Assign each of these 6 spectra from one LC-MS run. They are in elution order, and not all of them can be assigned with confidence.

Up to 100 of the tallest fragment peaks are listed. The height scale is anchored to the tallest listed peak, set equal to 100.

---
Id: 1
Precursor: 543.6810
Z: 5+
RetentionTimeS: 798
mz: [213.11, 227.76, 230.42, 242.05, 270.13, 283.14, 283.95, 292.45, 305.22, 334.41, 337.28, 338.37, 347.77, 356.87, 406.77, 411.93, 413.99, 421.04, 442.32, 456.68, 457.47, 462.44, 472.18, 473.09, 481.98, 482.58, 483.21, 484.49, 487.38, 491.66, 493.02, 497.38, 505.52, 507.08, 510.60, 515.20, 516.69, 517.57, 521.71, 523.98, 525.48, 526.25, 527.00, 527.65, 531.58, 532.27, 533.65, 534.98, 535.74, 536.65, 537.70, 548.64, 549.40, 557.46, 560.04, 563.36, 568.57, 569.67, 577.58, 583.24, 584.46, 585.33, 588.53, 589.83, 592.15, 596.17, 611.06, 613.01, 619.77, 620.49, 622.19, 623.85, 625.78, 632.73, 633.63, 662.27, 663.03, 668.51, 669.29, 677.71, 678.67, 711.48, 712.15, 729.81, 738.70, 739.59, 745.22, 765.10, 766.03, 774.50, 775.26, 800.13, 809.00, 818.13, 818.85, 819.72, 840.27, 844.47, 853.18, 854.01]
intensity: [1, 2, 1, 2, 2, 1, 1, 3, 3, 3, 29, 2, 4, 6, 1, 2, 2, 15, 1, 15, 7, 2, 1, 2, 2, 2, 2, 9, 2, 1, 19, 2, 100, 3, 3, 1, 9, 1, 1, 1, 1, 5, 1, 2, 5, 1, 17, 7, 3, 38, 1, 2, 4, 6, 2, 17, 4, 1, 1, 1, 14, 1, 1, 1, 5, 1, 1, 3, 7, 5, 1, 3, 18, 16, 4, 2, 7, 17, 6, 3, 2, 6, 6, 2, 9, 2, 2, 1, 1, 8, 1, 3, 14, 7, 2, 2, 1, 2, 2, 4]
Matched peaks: nothing assigned
Peptide call: no peptide assigned
Observed mass: 2713.369 Da

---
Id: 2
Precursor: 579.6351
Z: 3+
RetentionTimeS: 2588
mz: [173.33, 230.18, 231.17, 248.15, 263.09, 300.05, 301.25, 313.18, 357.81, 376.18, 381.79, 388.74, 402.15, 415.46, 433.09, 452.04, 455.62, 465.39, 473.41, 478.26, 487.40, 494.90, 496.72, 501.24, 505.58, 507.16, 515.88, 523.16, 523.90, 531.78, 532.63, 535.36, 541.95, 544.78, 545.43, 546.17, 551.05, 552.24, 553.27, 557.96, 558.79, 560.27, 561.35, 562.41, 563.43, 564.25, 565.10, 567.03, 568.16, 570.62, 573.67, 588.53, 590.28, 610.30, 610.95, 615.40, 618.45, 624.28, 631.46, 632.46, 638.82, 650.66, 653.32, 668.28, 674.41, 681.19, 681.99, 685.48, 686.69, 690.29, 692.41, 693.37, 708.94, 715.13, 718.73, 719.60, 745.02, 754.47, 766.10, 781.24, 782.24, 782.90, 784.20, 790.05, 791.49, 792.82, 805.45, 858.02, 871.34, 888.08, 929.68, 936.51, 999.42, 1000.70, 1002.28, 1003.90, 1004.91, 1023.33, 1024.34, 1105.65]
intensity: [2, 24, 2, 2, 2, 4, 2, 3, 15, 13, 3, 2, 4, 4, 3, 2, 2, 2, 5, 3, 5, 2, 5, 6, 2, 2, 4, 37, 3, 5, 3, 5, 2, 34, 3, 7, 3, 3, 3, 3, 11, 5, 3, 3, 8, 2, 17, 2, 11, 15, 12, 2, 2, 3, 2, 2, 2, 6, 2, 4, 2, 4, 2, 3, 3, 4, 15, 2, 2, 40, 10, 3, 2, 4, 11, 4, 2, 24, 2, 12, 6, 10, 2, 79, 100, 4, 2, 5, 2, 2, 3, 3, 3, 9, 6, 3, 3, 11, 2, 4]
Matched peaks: nothing assigned
Peptide call: none found
Observed mass: 1735.883 Da

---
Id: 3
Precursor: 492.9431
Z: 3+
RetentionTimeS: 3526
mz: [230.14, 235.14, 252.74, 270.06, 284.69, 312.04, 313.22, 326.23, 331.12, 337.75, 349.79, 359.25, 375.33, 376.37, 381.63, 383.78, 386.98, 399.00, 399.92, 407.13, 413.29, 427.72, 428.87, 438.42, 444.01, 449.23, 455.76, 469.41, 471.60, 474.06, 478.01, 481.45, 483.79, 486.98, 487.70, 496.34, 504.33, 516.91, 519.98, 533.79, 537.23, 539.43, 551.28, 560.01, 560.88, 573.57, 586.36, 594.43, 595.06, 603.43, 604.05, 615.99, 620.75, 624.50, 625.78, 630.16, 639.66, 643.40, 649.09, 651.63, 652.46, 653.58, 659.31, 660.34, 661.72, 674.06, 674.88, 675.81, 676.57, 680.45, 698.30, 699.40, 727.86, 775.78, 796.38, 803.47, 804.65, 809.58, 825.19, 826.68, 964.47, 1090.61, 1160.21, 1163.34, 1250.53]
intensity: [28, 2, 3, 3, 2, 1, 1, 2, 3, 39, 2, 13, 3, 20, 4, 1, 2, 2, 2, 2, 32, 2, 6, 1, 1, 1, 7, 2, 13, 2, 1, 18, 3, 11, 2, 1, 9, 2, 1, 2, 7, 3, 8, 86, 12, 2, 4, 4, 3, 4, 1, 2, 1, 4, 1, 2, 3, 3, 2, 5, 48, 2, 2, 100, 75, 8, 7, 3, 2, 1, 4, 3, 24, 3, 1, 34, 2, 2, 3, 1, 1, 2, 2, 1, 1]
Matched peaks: 376.37 y1, 539.43 y2, 652.46 y3, 803.47 y4, 560.01 y7++, 359.25 b1, 603.43 b3, 337.75 b4++, 413.29 b5++, 428.87 y5-H2O++, 486.98 parent-H2O+++, 653.58 y3 iso1, 804.65 y4 iso1
Peptide call: [+229.1629]-EIMAEIYK[+229.1629] plus a sodium ion in place of a proton (+21.982 Da), site not determined
Confidence in the match: 0.90
Observed mass: 1475.807 Da

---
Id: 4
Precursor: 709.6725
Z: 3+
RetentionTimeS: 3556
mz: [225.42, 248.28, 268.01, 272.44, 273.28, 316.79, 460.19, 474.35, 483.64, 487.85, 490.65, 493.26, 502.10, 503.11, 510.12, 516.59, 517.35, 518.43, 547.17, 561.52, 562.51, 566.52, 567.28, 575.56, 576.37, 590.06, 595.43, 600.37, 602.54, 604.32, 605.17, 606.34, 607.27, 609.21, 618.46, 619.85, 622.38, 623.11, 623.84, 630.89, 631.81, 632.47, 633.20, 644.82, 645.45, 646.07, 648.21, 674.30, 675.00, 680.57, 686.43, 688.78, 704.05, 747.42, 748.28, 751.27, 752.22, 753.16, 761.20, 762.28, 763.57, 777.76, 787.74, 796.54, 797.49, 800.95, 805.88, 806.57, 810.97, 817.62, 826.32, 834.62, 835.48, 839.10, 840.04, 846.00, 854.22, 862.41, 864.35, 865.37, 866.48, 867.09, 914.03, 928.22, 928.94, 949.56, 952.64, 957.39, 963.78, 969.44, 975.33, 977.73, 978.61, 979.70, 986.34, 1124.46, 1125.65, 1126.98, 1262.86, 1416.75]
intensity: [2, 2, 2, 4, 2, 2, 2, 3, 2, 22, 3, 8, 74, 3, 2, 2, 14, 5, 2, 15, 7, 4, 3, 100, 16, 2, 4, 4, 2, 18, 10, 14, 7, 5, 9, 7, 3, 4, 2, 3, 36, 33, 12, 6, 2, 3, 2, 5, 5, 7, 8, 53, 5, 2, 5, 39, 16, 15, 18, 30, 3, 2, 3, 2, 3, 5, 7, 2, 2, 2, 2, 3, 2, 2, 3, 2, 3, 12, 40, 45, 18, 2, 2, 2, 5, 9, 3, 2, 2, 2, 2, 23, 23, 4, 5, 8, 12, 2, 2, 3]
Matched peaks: 517.35 y5, 604.32 y6, 751.27 y7, 864.35 y8, 977.73 y9, 1124.46 y10, 761.20 y14++, 606.34 b3, 865.37 b6, 502.10 b7++, 575.56 b8++, 762.28 b11++, 862.41 b14++, 928.22 b15++, 631.81 b9++ or y11++, 688.78 y12++ or b10++, 518.43 y5 iso1, 607.27 b3 iso1, 752.22 y7 iso1, 866.48 b6 iso1
Peptide call: [+229.1629]-SC[+57.0215]ESGDHFIIFSGGMPR picked at isotope +1
Confidence in the match: 0.99
Mods: a TMT 6/10/11-plex tag on the N-terminus and carbamidomethylation on C2; Elemental formula: C89[13C]4H141N24[15N]O28S2; Monoisotopic mass: 2124.9924 Da; Observed mass: 2125.996 Da (M+1 peak); Residues the ladder does not order: S1-E3, S4-D6, P16-R17

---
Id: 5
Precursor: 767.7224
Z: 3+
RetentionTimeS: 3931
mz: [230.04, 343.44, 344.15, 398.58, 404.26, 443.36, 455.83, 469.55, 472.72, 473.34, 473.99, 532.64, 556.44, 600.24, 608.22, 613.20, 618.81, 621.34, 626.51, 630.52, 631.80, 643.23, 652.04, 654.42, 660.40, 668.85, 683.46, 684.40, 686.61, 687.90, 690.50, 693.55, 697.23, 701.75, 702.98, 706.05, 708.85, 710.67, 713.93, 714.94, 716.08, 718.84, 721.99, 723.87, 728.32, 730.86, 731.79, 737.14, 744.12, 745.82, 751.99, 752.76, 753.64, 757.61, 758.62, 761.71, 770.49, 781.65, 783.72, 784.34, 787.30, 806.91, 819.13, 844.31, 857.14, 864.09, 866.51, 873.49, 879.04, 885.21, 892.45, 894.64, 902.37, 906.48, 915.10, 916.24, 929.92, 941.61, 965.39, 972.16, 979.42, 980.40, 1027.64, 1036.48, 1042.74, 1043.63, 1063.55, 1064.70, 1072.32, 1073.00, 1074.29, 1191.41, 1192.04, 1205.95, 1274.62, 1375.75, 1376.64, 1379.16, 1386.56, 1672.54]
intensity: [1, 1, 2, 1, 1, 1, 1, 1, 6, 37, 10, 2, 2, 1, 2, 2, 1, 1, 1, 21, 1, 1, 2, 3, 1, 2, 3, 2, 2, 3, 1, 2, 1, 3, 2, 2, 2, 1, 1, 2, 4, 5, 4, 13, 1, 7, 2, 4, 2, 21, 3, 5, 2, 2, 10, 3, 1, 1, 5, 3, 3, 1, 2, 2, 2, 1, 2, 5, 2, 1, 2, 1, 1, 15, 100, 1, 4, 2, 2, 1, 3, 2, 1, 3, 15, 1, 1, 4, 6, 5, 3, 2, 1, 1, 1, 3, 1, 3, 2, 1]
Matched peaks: 473.34 y2, 630.52 y9++, 687.90 y10++, 751.99 y11++, 873.49 y13++, 929.92 y14++, 979.42 y15++, 344.15 b1, 556.44 b3, 1042.74 b7, 915.10 b14++, 1043.63 b7 iso1
Peptide call: [+229.1629]-NVLGWQDANSTEFDPK[+229.1629], carrying a sodium ion in place of a proton (+21.982 Da) at an undetermined site
Confidence in the match: 0.90
Observed mass: 2300.145 Da

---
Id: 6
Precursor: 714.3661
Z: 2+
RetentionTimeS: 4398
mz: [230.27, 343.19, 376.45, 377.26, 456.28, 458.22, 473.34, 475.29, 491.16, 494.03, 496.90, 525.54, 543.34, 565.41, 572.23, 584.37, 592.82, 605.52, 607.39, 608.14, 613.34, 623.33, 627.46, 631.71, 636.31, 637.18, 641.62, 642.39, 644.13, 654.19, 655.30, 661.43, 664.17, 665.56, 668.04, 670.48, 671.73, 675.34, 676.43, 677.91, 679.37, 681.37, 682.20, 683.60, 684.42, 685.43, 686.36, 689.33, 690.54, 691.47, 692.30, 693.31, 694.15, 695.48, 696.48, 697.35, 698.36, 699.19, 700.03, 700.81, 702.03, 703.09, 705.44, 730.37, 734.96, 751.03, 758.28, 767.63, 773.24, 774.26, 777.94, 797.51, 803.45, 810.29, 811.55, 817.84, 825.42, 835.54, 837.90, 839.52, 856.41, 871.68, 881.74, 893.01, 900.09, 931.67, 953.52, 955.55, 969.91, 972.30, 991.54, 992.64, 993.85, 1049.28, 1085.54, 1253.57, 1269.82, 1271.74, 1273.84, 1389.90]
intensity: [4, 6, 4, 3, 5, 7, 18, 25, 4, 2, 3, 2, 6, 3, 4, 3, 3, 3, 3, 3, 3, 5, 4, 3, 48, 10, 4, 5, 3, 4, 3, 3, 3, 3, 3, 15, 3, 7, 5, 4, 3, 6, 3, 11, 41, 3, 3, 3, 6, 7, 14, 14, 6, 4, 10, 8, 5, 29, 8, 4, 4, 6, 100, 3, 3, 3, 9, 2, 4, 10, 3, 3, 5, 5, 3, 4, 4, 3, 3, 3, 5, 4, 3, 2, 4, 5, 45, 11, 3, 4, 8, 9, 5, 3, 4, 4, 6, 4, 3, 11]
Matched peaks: 475.29 y3, 699.19 y5, 1085.54 y8, 456.28 b2, 953.52 b6, 1253.57 b8, 458.22 y3-NH3, 681.37 y5-H2O, 705.44 parent-H2O++, 700.03 y5 iso1
Peptide call: [+229.1629]-LLSWSDNWR with a sodium ion in place of a proton (+21.982 Da); the site is not settled
Confidence in the match: 0.90
Observed mass: 1426.718 Da

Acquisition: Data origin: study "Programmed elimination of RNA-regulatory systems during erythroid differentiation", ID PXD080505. Species listed for the study: Homo sapiens and Mus musculus. The proteins had been digested by trypsin. The technique used to fragment the peptides was CID. Fragment m/z values are accurate only to about 0.5.